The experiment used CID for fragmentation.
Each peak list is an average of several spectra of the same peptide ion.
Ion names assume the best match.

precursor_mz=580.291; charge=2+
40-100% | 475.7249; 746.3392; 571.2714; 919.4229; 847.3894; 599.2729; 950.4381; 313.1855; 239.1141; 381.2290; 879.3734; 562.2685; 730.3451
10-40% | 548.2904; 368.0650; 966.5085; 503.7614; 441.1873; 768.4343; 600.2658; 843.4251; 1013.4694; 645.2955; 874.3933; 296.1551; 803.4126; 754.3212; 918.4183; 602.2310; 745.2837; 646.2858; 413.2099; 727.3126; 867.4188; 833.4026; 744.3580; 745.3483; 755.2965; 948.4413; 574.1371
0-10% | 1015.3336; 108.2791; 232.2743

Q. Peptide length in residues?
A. The peptide has 10 residues.

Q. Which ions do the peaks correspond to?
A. b3-NH3 = 296.1551, b3 = 313.1855, y3 = 413.2099, p-H2O^2 = 571.2714, y5 = 599.2729, y5 iso1 = 600.2658, b7-NH3 = 730.3451, y6 = 746.3392, y7 = 847.3894, y8 = 918.4183, b9 = 1013.4694

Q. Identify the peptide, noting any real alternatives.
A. QLATFGEHEK [99%]

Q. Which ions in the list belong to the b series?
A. b3 and b9.

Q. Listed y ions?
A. y3, y5, y6, y7 and y8.